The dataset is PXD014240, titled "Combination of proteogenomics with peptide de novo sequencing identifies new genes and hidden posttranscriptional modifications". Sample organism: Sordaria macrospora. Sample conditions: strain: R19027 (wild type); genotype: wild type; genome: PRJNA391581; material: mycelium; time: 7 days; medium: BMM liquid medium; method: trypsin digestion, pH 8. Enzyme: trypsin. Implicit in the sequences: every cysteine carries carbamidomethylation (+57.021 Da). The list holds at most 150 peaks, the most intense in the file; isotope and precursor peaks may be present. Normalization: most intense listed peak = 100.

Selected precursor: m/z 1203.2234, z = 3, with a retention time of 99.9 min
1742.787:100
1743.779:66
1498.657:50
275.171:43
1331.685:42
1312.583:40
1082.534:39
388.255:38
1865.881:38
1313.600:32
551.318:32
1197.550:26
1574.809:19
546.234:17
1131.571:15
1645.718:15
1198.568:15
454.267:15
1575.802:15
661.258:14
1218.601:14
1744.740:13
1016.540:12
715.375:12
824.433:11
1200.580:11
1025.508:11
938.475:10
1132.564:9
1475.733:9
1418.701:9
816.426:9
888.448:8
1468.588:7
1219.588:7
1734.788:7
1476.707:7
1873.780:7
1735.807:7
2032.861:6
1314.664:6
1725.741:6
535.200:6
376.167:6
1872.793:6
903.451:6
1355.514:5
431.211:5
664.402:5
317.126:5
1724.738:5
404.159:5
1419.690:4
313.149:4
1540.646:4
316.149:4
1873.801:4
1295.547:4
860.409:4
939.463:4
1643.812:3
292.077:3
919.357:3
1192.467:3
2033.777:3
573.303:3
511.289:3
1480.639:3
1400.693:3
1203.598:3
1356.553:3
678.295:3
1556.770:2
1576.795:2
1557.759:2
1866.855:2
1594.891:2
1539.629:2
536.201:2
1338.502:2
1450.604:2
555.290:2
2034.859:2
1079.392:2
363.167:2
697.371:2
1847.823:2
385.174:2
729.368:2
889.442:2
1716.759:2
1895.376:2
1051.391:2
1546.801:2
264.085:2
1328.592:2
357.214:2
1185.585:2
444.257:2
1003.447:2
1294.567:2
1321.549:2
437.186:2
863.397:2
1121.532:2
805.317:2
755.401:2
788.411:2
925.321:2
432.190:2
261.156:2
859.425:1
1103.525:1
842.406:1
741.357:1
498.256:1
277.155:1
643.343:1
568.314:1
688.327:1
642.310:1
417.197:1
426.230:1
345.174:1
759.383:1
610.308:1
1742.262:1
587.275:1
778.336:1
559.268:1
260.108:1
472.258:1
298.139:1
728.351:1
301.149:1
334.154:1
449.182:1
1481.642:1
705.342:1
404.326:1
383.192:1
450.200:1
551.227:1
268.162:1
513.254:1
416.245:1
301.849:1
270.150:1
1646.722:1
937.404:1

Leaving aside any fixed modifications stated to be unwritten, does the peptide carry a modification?
No modifications to list.

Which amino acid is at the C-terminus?
It is lysine (K).

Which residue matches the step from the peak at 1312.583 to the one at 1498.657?
The spacing of 186.074 matches tryptophan (W), whose residue mass is 186.079.

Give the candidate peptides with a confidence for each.
KDPIGGFTSLDSISGVCMPFWDDGSNCLYLAGK
Reliability: 99%

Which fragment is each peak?
1742.787 [y15] | 1743.779 [y15 iso1] | 1498.657 [y13] | 275.171 [y3] | 1331.685 [b13] | 1312.583 [y12] | 1082.534 [y10] | 388.255 [y4] | 1865.881 [b18] | 551.318 [y5] | 1197.550 [y11] | 1574.809 [b16] | 546.234 [internal-PFWD] | 1131.571 [b11] | 1645.718 [y14] | 454.267 [b4] | 1575.802 [b16 iso1] | 661.258 [internal-PFWDD] | 1218.601 [b12] | 1016.540 [b10] | 715.375 [b7] | 824.433 [y7] | 1200.580 [b12-H2O] | 1025.508 [y9] | 938.475 [y8] | 1475.733 [b15] | 1418.701 [b14] | 816.426 [b8] | 1314.664 [b13-NH3] | 1725.741 [y15-NH3] | 376.167 [internal-MPF] | 903.451 [b9] | 431.211 [internal-PFW] | 664.402 [y6] | 317.126 [internal-GVC] | 404.159 [internal-SGVC] | 316.149 [internal-SLD] | 1295.547 [y12-NH3] | 292.077 [internal-CM] | 573.303 [internal-PIGGFT] | 511.289 [b5] | 1480.639 [y13-H2O] | 1400.693 [b14-H2O] | 1576.795 [b16 iso2] | 536.201 [internal-CMPF] | 363.167 [internal-GGFT] | 697.371 [b7-H2O] | 729.368 [b15-H2O^2] | 1546.801 [a16] | 264.085 [internal-CM-CO] | 357.214 [internal-ISGV] | 1294.567 [y12-H2O] | 437.186 [internal-CLY] | 277.155 [internal-LY] | 568.314 [b6] | 417.197 [internal-TSLD] | 345.174 [internal-SISG] | 260.108 [internal-VC] | 472.258 [internal-PIGGF] | 298.139 [internal-SLD-H2O] | 334.154 [internal-FW] | 449.182 [internal-FWD] | 1481.642 [y13-H2O iso1] | 383.192 [internal-DPIG] | 551.227 [internal-NCLY] | 513.254 [y9^2] | 1646.722 [y14 iso1] | 937.404 [y16^2]

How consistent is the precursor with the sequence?
Calculation gives m/z 1203.2229, hence an error of +0.4 ppm.

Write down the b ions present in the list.
b4, b5, b6, b7, b8, b9, b10, b11, b12, b13, b14, b15, b16 and b18.

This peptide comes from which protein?
Coronin (SMACR_02227, A0A8S8ZN49), residues 258 to 290.